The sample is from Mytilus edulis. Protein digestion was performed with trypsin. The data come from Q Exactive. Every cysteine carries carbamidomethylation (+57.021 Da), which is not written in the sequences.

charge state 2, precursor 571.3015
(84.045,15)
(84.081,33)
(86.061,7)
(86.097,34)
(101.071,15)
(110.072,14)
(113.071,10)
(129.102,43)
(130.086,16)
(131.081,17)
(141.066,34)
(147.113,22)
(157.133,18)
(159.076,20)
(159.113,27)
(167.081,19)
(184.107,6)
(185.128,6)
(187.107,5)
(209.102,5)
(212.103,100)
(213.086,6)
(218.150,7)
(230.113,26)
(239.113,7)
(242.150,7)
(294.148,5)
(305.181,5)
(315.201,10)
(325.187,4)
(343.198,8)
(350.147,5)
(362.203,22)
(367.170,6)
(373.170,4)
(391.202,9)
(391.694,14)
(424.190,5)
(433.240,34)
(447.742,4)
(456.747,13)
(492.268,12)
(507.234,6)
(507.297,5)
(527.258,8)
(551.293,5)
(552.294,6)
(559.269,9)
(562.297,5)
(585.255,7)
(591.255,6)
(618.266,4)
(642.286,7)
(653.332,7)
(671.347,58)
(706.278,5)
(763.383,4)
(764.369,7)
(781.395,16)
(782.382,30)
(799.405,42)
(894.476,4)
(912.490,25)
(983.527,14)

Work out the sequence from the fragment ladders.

The neutral mass of the precursor (m/z 571.3015, 2+) is 1140.588 Da.

y ladder, read from the C-terminal end, beginning with water plus a proton (19.018):
y1 147.113: +128.095 = K
y2 218.150: +71.037 = A
y3 305.181: +87.031 = S
y4 362.203: +57.022 = G
y5 433.240: +71.037 = A
y7 671.347: +238.107 = a mass that would fit H + T
y8 799.405: +128.058 = Q
y9 912.490: +113.085 = L/I
y10 983.527: +71.037 = A
Between the last y ion and the whole peptide (MH+): 158.07 = a mass that would fit A + S, or G + T

b ladder from the N-terminus, baseline proton = 1.007:
b2 159.076: +158.069 = a mass that would fit A + S, or G + T
b3 230.113: +71.037 = A
b4 343.198: +113.085 = L/I

Result: <gap 158.069>ALQ<gap 238.107>AGSAK, incomplete where a mass is shown. Mass does not tell L from I, so L stands for either.

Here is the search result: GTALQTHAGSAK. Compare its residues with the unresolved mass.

The gap of 158.069 is GT, calculated 158.069.
The gap of 238.107 is TH, calculated 238.107.
Whole peptide: calculated 1140.589 Da, measured 1140.588.

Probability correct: 0.99
Assigned peaks:
147.113  y_1
218.150  y_2
305.181  y_3
362.203  y_4
433.240  y_5
671.347  y_7
799.405  y_8
912.490  y_9
456.747  y_9++
983.527  y_10
492.268  y_10++
159.076  b_2
230.113  b_3
343.198  b_4
129.102  y_1-H2O
130.086  y_1-NH3
653.332  y_7-H2O
781.395  y_8-H2O
782.382  y_8-NH3
391.202  y_8-H2O++
391.694  y_8-NH3++
894.476  y_9-H2O
447.742  y_9-H2O++
141.066  b_2-H2O
212.103  b_3-H2O
325.187  b_4-H2O
131.081  a_2
315.201  a_4
562.297  p-H2O++
157.133  int. AL-CO
185.128  int. AL
209.102  int. HA
239.113  int. TH
242.150  int. LQ
367.170  int. QTH
84.045  Imm-Q-NH3
84.081  Imm-K-NH3
86.097  Imm-L/I
101.071  Imm-Q
110.072  Imm-H